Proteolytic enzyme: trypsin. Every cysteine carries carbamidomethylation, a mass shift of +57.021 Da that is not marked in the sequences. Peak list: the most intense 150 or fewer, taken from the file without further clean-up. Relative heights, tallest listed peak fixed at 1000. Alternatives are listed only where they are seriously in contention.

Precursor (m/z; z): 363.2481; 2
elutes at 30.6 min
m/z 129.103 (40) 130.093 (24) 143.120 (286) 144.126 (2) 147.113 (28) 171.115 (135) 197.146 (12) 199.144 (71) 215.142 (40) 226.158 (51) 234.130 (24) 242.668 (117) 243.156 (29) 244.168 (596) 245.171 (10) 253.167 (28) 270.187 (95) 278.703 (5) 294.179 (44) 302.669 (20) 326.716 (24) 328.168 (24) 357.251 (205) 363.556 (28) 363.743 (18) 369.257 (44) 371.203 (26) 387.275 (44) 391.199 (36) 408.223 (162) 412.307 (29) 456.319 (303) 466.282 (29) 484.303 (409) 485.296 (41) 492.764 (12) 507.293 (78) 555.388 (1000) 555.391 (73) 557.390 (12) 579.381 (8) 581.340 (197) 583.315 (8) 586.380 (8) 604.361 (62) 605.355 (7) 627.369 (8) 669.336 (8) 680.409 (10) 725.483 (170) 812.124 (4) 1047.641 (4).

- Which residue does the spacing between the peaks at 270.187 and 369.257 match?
  Observed difference: 99.070. Matching residue: valine (V). Residue mass: 99.068.

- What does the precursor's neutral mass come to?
  Evaluating 2 × (m/z − 1.00728) gives 724.482 Da.

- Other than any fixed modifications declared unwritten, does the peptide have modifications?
  Nope.

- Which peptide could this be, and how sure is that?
  GIVVIPK 0.98

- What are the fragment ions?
    555.388 y5
  244.168 y2
  456.319 y4
  143.120 a2
  357.251 y3
  171.115 b2
  270.187 b3
  199.144 internal VV
  226.158 y2-H2O
  369.257 b4
  129.103 y1-H2O
  147.113 y1
  245.171 y2 isotope
  579.381 b6

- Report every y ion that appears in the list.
  y1, y2, y3, y4 and y5.

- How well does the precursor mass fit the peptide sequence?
  Calculated m/z: 363.2496; error: -4.2 ppm.